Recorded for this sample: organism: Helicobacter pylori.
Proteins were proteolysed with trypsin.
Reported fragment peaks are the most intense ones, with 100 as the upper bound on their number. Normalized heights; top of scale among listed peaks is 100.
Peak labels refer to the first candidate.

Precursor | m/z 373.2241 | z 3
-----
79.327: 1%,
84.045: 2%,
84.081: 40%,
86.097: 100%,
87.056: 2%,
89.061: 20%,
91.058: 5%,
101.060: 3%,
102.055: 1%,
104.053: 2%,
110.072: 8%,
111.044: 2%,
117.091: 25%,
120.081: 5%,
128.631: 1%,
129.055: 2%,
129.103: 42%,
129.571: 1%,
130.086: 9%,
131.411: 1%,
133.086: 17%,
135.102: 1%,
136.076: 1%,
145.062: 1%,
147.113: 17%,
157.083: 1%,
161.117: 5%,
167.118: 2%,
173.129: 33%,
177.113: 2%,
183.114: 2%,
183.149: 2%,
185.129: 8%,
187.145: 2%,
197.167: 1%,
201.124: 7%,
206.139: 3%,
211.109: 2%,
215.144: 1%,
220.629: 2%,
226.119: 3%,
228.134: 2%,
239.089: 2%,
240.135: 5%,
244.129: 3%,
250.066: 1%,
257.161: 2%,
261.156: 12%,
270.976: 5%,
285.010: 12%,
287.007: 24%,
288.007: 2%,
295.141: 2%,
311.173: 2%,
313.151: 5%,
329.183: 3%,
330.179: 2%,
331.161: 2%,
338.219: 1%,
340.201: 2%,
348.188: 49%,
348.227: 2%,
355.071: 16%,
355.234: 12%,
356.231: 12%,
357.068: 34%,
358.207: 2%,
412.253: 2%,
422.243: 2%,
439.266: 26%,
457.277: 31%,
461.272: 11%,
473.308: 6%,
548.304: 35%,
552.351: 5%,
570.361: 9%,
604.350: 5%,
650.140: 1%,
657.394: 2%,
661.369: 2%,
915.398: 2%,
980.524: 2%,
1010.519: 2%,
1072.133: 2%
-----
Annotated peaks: 86.097 is L/I immonium, 348.188 is y3, 129.103 is y1-H2O, 84.081 is K-NH3 immonium, 548.304 is y5, 173.129 is int. VT-CO, 457.277 is b4, 439.266 is b4-H2O, 147.113 is y1, 356.231 is b3, 261.156 is y2, 461.272 is y4, 130.086 is y1-NH3, 570.361 is b5, 201.124 is int. VT, 240.135 is b2-NH3, 552.351 is b5-H2O, 244.129 is y2-NH3, 329.183 is int. QVT, 331.161 is y3-NH3, 87.056 is N immonium, 330.179 is y3-H2O, 657.394 is b6, 257.161 is b2, 228.134 is int. QV, 311.173 is int. QVT-H2O, 183.114 is int. VT-H2O, 220.629 is b4-NH3^2, 84.045 is Q-NH3 immonium, 338.219 is b3-H2O
Putative peptide: KQVTISISNK, confident
Formula: C48H88N14O16
Calculated mass: 1116.6503 Da
Cleavages seen: 8 of 9
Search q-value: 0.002
Neutral mass: 1116.650 Da